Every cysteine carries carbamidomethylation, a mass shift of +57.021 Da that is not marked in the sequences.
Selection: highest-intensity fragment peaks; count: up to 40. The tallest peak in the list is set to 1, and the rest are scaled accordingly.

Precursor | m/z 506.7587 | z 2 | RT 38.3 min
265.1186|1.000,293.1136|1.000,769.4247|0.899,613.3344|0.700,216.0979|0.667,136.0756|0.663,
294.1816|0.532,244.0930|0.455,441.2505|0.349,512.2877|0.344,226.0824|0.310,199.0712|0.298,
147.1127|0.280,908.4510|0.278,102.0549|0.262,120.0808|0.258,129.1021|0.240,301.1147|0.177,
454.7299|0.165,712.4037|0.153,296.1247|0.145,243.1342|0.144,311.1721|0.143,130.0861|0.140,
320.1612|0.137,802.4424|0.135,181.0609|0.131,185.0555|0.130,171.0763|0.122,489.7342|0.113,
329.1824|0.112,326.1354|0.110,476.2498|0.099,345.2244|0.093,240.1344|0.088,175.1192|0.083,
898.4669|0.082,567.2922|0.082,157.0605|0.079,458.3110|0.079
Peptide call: NEGVTAFFK (high)
Elemental formula: C47H69N11O14
Mass error: +0.3 ppm
Matched intensity: 54%
Bonds covered: 8 of 8
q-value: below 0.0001
From protein: Mitochondrial GTP/GDP carrier protein 1 (GGC1, P38988)
Taxon: Saccharomyces cerevisiae
Stretches of unproven order: none
Peak assignments: 102.0549 imm E | 120.0808 imm F | 129.1021 y(1)-H2O+ | 130.0861 y(1)-NH3+ | 147.1127 y(1)+ | 216.0979 a(2)+ | 226.0824 b(2)-H2O+ | 244.0930 b(2)+ | 294.1816 y(2)+ | 301.1147 b(3)+ | 320.1612 int TAF | 329.1824 int GVTA | 441.2505 y(3)+ | 512.2877 y(4)+ | 613.3344 y(5)+ | 712.4037 y(6)+ | 769.4247 y(7)+ | 898.4669 y(8)+

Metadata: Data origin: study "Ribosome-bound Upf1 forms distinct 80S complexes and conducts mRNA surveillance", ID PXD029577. Sample: Saccharomyces cerevisiae. Conditions of this sample: method: Orbitrap Fusion Lumos, C-terminal FLAG tag dataset. enzyme=trypsin.